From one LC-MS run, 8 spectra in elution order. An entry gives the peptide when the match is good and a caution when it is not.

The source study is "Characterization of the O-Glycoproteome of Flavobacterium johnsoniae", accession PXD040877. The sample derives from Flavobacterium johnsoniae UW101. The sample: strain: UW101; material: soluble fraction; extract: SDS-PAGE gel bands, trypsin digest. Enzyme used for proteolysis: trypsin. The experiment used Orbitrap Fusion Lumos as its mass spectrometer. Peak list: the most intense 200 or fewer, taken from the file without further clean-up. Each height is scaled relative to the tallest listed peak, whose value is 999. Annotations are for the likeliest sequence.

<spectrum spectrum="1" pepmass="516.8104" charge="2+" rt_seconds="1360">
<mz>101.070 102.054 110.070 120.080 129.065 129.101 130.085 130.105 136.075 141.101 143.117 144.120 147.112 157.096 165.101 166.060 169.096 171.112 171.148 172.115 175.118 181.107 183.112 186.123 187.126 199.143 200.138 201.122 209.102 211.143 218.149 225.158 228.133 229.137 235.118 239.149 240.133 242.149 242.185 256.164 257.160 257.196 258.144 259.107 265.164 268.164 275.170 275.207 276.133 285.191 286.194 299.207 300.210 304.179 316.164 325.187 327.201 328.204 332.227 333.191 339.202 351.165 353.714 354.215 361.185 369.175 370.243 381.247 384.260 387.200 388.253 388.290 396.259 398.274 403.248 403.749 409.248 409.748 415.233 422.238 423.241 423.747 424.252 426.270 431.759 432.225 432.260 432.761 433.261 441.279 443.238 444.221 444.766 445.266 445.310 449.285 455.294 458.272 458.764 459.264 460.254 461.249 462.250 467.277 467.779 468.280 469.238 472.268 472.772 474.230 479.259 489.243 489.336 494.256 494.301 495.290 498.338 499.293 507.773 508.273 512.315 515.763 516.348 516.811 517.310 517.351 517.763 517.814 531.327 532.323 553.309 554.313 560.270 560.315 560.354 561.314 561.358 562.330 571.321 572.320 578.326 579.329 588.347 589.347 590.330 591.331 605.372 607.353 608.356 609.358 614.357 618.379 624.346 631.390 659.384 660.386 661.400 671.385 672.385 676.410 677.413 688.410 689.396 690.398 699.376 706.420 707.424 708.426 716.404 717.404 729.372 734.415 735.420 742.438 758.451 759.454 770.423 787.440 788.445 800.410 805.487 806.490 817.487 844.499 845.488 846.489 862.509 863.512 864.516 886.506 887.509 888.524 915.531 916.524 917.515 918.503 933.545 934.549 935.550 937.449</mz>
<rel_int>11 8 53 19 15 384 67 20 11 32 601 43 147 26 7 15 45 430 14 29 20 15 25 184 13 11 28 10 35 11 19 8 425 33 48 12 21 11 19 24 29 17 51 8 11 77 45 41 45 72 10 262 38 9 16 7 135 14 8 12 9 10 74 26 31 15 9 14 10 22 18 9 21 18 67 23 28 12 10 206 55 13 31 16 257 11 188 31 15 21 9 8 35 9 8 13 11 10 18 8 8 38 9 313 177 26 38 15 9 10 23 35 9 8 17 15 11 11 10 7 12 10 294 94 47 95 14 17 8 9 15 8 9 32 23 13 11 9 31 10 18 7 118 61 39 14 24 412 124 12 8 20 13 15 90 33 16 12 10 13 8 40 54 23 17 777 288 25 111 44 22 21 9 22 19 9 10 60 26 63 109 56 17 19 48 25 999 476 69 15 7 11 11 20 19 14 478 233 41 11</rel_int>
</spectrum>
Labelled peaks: 101.070 Imm-Q | 120.080 Imm-F | 129.065 internal AG | 129.101 y1-H2O | 130.085 y1-NH3 | 130.105 y1-H2O iso1 | 143.117 a2 | 144.120 a2 iso1 | 147.112 y1 | 157.096 internal GV | 171.112 b2 | 171.148 internal VV-CO | 172.115 b2 iso1 | 199.143 internal VV | 200.138 a3 | 228.133 b3 | 229.137 b3 iso1 | 256.164 internal GVV | 257.160 y2-H2O | 257.196 internal VK(+57.02)-CO | 258.144 y2-NH3 | 275.170 y2 | 276.133 internal FQ | 285.191 internal VK(+57.02) | 286.194 internal VK(+57.02) iso1 | 299.207 a4 | 300.210 a4 iso1 | 304.179 y4++ | 327.201 b4 | 328.204 b4 iso1 | 333.191 internal K(+57.02)F | 353.714 y5++ | 354.215 y5++ iso1 | 384.260 internal VVK(+57.02) | 398.274 a5 | 403.248 y6++ | 403.749 y6++ iso1 | 422.238 y3 | 423.241 y3 iso1 | 426.270 b5 | 431.759 y7++ | 432.260 internal VK(+57.02)F | 433.261 internal VK(+57.02)F iso1 | 441.279 internal GVVK(+57.02) | 458.764 y8-NH3++ | 459.264 y8-NH3++ iso1 | 461.249 internal K(+57.02)FQ | 462.250 internal K(+57.02)FQ iso1 | 467.277 y8++ | 467.779 y8++ iso1 | 468.280 y8++ iso2 | 516.811 precursor++ | 517.310 precursor++ iso1 | 517.814 precursor++ iso2 | 531.327 internal VVK(+57.02)F | 560.315 internal VK(+57.02)FQ | 561.314 internal VK(+57.02)FQ iso1 | 590.330 y4-NH3 | 591.331 y4-NH3 iso1 | 607.353 y4 | 608.356 y4 iso1 | 609.358 y4 iso2 | 689.396 y5-NH3 | 690.398 y5-NH3 iso1 | 706.420 y5 | 707.424 y5 iso1 | 708.426 y5 iso2 | 758.451 b7 | 759.454 b7 iso1 | 805.487 y6 | 806.490 y6 iso1 | 845.488 y7-NH3 | 846.489 y7-NH3 iso1 | 862.509 y7 | 863.512 y7 iso1 | 864.516 y7 iso2 | 886.506 b8 | 887.509 b8 iso1 | 916.524 y8-NH3 | 933.545 y8 | 934.549 y8 iso1 | 935.550 y8 iso2
Sequences that fit:
  VAGVVK(+57.02)FQK | fair, 75%
  another sequence or form | speculative, 25%

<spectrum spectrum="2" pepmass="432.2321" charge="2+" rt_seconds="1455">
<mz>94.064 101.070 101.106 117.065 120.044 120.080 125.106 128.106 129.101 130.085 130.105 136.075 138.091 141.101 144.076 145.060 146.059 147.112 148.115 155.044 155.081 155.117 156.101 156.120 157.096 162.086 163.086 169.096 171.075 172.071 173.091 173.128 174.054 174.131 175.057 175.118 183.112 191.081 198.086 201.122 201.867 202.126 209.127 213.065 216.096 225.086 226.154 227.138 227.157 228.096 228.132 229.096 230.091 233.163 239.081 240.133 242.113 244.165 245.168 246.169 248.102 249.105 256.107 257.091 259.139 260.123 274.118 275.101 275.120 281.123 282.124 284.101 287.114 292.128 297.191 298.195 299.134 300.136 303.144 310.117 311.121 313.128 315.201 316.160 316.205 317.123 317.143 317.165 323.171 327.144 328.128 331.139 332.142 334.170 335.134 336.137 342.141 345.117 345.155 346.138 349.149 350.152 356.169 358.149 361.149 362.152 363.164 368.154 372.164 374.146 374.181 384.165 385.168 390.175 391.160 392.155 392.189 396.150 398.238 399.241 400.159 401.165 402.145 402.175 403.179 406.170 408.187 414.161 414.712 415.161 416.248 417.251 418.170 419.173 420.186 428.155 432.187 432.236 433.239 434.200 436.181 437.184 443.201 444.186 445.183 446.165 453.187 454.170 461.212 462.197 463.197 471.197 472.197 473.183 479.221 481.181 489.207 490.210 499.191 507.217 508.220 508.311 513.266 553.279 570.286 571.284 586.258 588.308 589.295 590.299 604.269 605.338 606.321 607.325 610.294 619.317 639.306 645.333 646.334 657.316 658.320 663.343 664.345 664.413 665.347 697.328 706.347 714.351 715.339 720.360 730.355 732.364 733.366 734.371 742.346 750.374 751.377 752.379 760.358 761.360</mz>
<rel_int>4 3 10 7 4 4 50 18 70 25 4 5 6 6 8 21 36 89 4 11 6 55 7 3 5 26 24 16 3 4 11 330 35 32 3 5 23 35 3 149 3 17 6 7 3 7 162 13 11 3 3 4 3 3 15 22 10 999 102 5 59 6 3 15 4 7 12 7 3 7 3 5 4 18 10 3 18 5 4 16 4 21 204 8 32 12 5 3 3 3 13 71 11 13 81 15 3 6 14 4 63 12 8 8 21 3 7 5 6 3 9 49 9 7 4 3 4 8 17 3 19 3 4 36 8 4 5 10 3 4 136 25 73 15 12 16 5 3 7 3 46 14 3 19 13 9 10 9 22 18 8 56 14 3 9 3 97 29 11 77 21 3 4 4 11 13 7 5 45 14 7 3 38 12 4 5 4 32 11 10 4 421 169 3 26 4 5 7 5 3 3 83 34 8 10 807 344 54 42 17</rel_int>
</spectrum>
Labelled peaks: 101.106 Imm-K | 117.065 internal SG-CO | 129.101 y1-H2O | 130.085 y1-NH3 | 130.105 y1-H2O iso1 | 141.101 internal AP-CO | 145.060 internal SG | 147.112 y1 | 148.115 y1 iso1 | 155.081 internal TA-H2O | 169.096 internal AP | 173.091 internal TA | 173.128 a2 | 174.131 a2 iso1 | 183.112 b2-H2O | 201.122 b2 | 202.126 b2 iso1 | 226.154 y2-H2O | 227.138 y2-NH3 | 227.157 y2-H2O iso1 | 240.133 b3-H2O | 244.165 y2 | 245.168 y2 iso1 | 246.169 y2 iso2 | 248.102 internal GW(+3.99) | 249.105 internal GW(+3.99) iso1 | 274.118 internal W(+3.99)T-H2O | 275.120 internal W(+3.99)T-H2O iso1 | 292.128 internal W(+3.99)T | 297.191 y3-H2O | 298.195 y3-H2O iso1 | 315.201 y3 | 316.205 y3 iso1 | 317.123 internal SGW(+3.99)-H2O | 323.171 y6-H2O++ | 331.139 internal GW(+3.99)T-H2O | 332.142 internal GW(+3.99)T-H2O iso1 | 335.134 internal SGW(+3.99) | 336.137 internal SGW(+3.99) iso1 | 345.155 internal W(+3.99)TA-H2O | 349.149 internal GW(+3.99)T | 350.152 internal GW(+3.99)T iso1 | 363.164 internal W(+3.99)TA | 398.238 y4-H2O | 399.241 y4-H2O iso1 | 416.248 y4 | 417.251 y4 iso1 | 420.186 internal GW(+3.99)TA | 436.181 internal SGW(+3.99)T | 437.184 internal SGW(+3.99)T iso1 | 588.308 y5-H2O | 589.295 y5-NH3 | 590.299 y5-NH3 iso1 | 606.321 y5 | 607.325 y5 iso1 | 645.333 y6-H2O | 646.334 y6-H2O iso1 | 663.343 y6 | 664.345 y6 iso1 | 665.347 y6 iso2 | 732.364 y7-H2O | 733.366 y7-H2O iso1 | 734.371 y7-H2O iso2 | 750.374 y7 | 751.377 y7 iso1 | 752.379 y7 iso2
Sequences that fit:
  LSGW(+3.99)TAPK | good, 90%
Mods: oxidation to kynurenine on W4 | Intensity explained: 76% | Order not fixed by the main ion series: none

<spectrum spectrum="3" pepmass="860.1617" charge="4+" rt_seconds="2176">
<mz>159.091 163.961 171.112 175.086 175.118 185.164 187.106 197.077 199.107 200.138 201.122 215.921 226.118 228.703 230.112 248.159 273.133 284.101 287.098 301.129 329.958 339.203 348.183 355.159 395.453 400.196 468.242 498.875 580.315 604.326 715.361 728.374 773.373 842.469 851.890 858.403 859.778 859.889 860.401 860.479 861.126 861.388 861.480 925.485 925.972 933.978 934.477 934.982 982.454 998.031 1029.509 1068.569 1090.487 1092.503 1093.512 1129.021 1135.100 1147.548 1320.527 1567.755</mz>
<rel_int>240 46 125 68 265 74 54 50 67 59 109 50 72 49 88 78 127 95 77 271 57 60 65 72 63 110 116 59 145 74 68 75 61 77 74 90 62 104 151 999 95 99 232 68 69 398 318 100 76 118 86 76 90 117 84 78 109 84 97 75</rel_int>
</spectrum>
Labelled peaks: 175.118 y1 | 273.133 a2 | 301.129 b2 | 400.196 b3 | 580.315 y4 | 728.374 b6 | 858.403 y6 | 1092.503 y8 | 1093.512 y8 iso1
Sequences that fit:
  YHVTQVIGNVADKLEQQEEYSFYDKYNR via the M+1 peak | good, 90%
Mods: none | Intensity explained: 18% | Order not fixed by the main ion series: Y1-H2, T4-V6, I7-Y20, S21-F22, Y23-D24, K25-N27

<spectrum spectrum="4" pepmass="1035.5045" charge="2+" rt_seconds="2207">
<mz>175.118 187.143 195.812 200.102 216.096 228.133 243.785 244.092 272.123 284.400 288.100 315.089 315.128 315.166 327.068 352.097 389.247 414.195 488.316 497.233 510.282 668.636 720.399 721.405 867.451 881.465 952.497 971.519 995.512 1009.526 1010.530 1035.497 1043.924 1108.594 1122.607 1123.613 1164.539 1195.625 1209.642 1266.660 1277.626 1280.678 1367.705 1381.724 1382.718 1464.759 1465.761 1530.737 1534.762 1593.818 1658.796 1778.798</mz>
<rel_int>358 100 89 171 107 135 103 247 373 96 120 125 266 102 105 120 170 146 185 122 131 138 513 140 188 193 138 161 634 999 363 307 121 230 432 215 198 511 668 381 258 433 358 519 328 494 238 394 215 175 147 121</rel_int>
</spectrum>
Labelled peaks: 175.118 y1 | 216.096 internal GAS | 244.092 internal GDA | 272.123 b3 | 315.128 internal GDAA | 389.247 y3 | 414.195 b5 | 488.316 y4 | 881.465 y7 | 952.497 y8 | 1009.526 y9 | 1010.530 y9 iso1 | 1122.607 y10 | 1123.613 y10 iso1 | 1209.642 y11 | 1280.678 y12 | 1381.724 y13 | 1382.718 y13 iso1 | 1464.759 y14-CH4SO | 1465.761 y14-CH4SO iso1
Sequences that fit:
  VGDAAQM(+15.99)TASLGASYE(+14.02)VLTR | good, 85%
  another sequence or form | speculative, 15%
Mods: oxidation on M7 and methylation on E16 | Intensity explained: 51% | Order not fixed by the main ion series: V1-D3, Q6-M7, S14-E16, L18-T19

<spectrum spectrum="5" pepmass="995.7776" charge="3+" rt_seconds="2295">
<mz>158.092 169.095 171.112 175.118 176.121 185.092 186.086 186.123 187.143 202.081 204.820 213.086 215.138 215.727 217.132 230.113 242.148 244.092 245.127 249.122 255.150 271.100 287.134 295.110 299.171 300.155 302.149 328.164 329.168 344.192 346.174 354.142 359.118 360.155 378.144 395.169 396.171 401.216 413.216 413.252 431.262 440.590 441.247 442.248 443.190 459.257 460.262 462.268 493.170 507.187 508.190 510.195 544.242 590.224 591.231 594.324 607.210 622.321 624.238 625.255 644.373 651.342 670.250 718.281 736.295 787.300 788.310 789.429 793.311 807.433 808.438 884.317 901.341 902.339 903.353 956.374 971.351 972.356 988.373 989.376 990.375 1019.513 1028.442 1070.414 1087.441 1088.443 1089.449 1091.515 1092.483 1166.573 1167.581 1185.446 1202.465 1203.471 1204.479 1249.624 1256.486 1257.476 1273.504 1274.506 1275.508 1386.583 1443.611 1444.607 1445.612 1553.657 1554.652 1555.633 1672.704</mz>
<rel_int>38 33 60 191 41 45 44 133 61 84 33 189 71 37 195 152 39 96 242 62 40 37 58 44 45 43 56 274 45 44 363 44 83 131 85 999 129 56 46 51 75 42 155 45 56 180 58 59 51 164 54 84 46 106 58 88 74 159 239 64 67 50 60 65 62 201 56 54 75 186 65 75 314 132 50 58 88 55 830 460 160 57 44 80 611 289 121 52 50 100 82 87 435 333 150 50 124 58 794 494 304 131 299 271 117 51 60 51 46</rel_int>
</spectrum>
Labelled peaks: 158.092 y1-NH3 | 169.095 b2-NH3 | 171.112 internal GI | 175.118 y1 | 176.121 y1 iso1 | 185.092 internal PD-CO | 186.086 internal QG | 186.123 b2 | 187.143 internal TL-CO | 202.081 internal SN | 213.086 internal PD | 215.138 internal TL | 217.132 internal PF-CO | 230.113 internal TQ | 242.148 internal GIA | 245.127 internal PF | 249.122 internal FT | 287.134 internal TQG | 295.110 internal FM(+15.99) | 299.171 internal QGI | 300.155 internal IAD | 328.164 internal PFT-H2O | 329.168 internal PFT-H2O iso1 | 346.174 internal PFT | 360.155 internal PDF | 378.144 y3-NH3 | 395.169 y3 | 396.171 y3 iso1 | 413.216 b4-NH3 | 459.257 internal PFTL | 460.262 internal PFTL iso1 | 493.170 y4-NH3 | 507.187 internal PDFM(+15.99) | 508.190 internal PDFM(+15.99) iso1 | 510.195 y4 | 607.210 y5-NH3 | 622.321 internal PFTLY | 624.238 y5 | 644.373 b6 | 736.295 internal PDFM(+15.99)TQ | 787.300 y6 | 788.310 y6 iso1 | 789.429 b7-H2O | 807.433 b7 | 808.438 b7 iso1 | 884.317 y7-NH3 | 901.341 y7 | 902.339 y7 iso1 | 971.351 y8-NH3 | 972.356 y8-NH3 iso1 | 988.373 y8 | 989.376 y8 iso1 | 990.375 y8 iso2 | 1019.513 b9 | 1070.414 y9-NH3 | 1087.441 y9 | 1088.443 y9 iso1 | 1089.449 y9 iso2 | 1091.515 b20-NH3++ | 1166.573 b10 | 1167.581 b10 iso1 | 1185.446 y10-NH3 | 1202.465 y10 | 1203.471 y10 iso1 | 1204.479 y10 iso2 | 1249.624 b11-CH4SO | 1256.486 y11-NH3 | 1273.504 y11 | 1274.506 y11 iso1 | 1275.508 y11 iso2 | 1386.583 y12 | 1443.611 y13 | 1444.607 y13 iso1 | 1445.612 y13 iso2 | 1553.657 y14-H2O | 1554.652 y14-NH3 | 1672.704 y15
Sequences that fit:
  GKPFTLYPDFM(+15.99)TQGIADVSNYNDGM(+31.99)R | good, 85%
  another sequence or form | speculative, 15%
Mods: oxidation on M11 and dioxidation on M25 | Intensity explained: 87% | Order not fixed by the main ion series: G1-K2, P3-L6, P8-D9, T12-Q13, G24-M25

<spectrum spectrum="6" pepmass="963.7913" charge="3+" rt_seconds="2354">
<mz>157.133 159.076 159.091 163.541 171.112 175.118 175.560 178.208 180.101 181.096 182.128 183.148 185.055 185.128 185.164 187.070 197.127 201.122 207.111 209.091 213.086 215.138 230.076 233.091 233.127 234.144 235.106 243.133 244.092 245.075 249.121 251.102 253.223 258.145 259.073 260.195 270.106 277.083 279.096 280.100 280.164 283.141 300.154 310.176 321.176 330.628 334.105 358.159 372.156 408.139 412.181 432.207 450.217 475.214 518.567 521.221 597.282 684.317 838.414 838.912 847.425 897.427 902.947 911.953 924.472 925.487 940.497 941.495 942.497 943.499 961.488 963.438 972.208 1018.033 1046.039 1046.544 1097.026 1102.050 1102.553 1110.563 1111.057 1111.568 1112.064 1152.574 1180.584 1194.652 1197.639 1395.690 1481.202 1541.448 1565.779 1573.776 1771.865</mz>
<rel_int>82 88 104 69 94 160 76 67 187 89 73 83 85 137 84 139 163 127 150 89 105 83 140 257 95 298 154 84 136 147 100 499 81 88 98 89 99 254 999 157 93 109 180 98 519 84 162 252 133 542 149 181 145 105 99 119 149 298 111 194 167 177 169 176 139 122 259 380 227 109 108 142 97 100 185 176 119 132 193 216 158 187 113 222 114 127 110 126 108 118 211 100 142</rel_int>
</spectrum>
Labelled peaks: 159.076 internal EG-CO | 171.112 internal GL | 187.070 internal EG | 207.111 internal SF-CO | 215.138 internal EL-CO | 230.076 internal DN | 234.144 y2 | 235.106 internal SF | 243.133 internal EL | 245.075 internal DE | 251.102 a2 | 259.073 internal M(+15.99)E-H2O | 277.083 internal M(+15.99)E | 279.096 b2 | 280.100 b2 iso1 | 300.154 internal EGL | 321.176 y3 | 334.105 internal M(+15.99)EG | 358.159 internal DEL | 408.139 b3 | 432.207 y4-H2O | 450.217 y4 | 521.221 b4 | 597.282 y5 | 684.317 y6 | 838.414 y15-H2O++ | 838.912 y15-NH3++ | 847.425 y15++ | 897.427 y8 | 902.947 y16-NH3++ | 1046.039 y19++ | 1046.544 y19++ iso1 | 1102.050 y20-NH3++ | 1102.553 y20-NH3++ iso1 | 1110.563 y20++ | 1111.057 y20++ iso1 | 1111.568 y20++ iso2 | 1112.064 y20++ iso3 | 1395.690 y12 | 1565.779 y14
Sequences that fit:
  YDELM(+15.99)EGLVQQGINRIDNVSFESSK via the M+2 peak | firm, 98%
Mods: oxidation on M5 | Intensity explained: 56% | Order not fixed by the main ion series: Y1-D2, G7-Q10, G12-I13, N14-D17, N18-V19, S24-K25

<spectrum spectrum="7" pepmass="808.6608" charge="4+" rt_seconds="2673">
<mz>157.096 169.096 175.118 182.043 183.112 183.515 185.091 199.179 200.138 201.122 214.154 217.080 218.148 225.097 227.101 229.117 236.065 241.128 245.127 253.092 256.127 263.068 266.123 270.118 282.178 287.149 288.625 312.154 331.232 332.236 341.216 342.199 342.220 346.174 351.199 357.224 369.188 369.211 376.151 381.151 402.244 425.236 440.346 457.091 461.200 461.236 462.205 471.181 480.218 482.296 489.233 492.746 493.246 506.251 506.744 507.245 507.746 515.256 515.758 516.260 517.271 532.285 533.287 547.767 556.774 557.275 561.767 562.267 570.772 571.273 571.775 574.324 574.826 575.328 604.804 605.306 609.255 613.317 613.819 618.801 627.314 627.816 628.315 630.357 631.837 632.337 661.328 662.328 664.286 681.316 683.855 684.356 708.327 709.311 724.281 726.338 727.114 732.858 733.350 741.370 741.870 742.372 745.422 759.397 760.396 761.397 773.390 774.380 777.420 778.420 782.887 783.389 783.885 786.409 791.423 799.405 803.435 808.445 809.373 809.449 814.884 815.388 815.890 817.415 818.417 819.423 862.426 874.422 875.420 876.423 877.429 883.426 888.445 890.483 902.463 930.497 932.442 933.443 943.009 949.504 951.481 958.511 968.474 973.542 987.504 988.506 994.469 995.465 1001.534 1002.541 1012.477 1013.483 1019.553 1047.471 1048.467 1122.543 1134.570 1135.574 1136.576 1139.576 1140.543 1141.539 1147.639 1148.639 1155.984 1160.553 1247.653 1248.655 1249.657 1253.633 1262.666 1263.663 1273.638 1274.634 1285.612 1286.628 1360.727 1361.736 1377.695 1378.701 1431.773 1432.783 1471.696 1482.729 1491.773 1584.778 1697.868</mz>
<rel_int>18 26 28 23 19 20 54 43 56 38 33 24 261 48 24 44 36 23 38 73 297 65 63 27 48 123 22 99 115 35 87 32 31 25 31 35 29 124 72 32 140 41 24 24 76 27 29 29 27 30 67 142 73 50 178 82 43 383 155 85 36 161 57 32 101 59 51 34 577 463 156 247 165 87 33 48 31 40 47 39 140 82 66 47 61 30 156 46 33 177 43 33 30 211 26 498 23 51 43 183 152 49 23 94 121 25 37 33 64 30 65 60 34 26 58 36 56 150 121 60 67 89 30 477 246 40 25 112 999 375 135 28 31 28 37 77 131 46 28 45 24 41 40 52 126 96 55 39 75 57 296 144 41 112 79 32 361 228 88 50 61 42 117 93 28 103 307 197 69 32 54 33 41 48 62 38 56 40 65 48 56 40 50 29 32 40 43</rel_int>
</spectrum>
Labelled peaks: 200.138 y2-H2O | 201.122 y2-NH3 | 217.080 internal N(+0.98)T | 218.148 y2 | 225.097 internal DH-CO | 229.117 internal LD | 245.127 internal PF | 253.092 internal DH | 263.068 internal DM(+15.99) | 266.123 internal HQ | 287.149 b2-NH3 | 331.232 y3 | 332.236 y3 iso1 | 342.199 internal ILD | 346.174 internal PFT | 357.224 internal TRV | 376.151 internal LDM(+15.99) | 381.151 internal DHQ | 461.200 internal PFTD | 462.205 internal PFTD iso1 | 480.218 internal VDHQ | 489.233 internal ILDM(+15.99) | 506.744 b8++ | 507.245 b8++ iso1 | 507.746 b8++ iso2 | 515.256 b4-NH3 | 516.260 b4-NH3 iso1 | 532.285 b4 | 533.287 b4 iso1 | 561.767 b9-H2O++ | 562.267 b9-H2O++ iso1 | 570.772 b9++ | 571.273 b9++ iso1 | 571.775 b9++ iso2 | 574.324 y10++ | 574.826 y10++ iso1 | 575.328 y10++ iso2 | 618.801 b10-NH3++ | 627.314 b10++ | 627.816 b10++ iso1 | 628.315 b10++ iso2 | 631.837 y11++ | 632.337 y11++ iso1 | 661.328 b5 | 662.328 b5 iso1 | 683.855 b11++ | 684.356 b11++ iso1 | 732.858 b12-NH3++ | 741.370 b12++ | 741.870 b12++ iso1 | 742.372 b12++ iso2 | 760.396 b6 | 761.397 b6 iso1 | 786.409 y20+++ | 791.423 y7 | 814.884 b13++ | 815.388 b13++ iso1 | 815.890 b13++ iso2 | 862.426 b14-H2O++ | 875.420 b7 | 876.423 b7 iso1 | 877.429 b7 iso2 | 994.469 b8-H2O | 995.465 b8-H2O iso1 | 1012.477 b8 | 1013.483 b8 iso1 | 1140.543 b9 | 1141.539 b9 iso1 | 1147.639 y10 | 1148.639 y10 iso1 | 1262.666 y11 | 1263.663 y11 iso1 | 1377.695 y12 | 1378.701 y12 iso1
Sequences that fit:
  FRLDEVDHQILDM(+15.99)LIDN(+0.98)TRVPFTDIAK | firm, 99%
Mods: oxidation on M13 and deamidation on N17 | Intensity explained: 50% | Order not fixed by the main ion series: F1-D4, T18-V20, P21-D24, A26-K27

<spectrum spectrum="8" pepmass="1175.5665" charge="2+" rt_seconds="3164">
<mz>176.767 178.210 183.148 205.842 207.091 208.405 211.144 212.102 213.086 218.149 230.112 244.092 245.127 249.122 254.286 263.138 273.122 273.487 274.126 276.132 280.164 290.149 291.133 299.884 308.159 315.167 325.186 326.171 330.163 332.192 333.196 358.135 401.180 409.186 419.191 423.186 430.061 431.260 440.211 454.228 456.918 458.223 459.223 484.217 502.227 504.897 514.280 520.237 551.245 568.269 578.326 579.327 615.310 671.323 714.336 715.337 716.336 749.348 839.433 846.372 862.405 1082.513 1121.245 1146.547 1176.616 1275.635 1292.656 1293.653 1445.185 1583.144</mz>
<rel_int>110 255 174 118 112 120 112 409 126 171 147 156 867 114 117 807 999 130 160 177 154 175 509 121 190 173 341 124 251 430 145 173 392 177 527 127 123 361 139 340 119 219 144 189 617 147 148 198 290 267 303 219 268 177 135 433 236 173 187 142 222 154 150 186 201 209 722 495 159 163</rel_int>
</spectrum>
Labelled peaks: 183.148 internal PI-CO | 211.144 internal PI | 212.102 internal QT-H2O | 218.149 y2 | 230.112 internal QT | 244.092 internal NE | 263.138 a2 | 273.122 b2-H2O | 274.126 b2-H2O iso1 | 276.132 internal FQ | 291.133 b2 | 315.167 y3-NH3 | 325.186 internal PIN | 330.163 internal TLD | 332.192 y3 | 333.196 y3 iso1 | 358.135 internal NEN | 401.180 b3-H2O | 409.186 internal NFF | 419.191 b3 | 431.260 y4 | 454.228 internal PINE | 458.223 internal QTLD | 502.227 b4-H2O | 520.237 b4 | 568.269 internal PINEN | 578.326 y5 | 579.327 y5 iso1 | 615.310 b5-H2O | 715.337 internal PINENF | 716.336 internal PINENF iso1 | 839.433 y7 | 1082.513 y9 | 1275.635 y11-NH3 | 1292.656 y11 | 1293.653 y11 iso1
Sequences that fit:
  (+42.01)-TFQTLDFYPINENFFVNAK | good, 90%
Mods: acetylation on the N-terminus | Intensity explained: 66% | Order not fixed by the main ion series: T1-F2, L5-Y8, P9-I10, N11-E12, N13-F14, A18-K19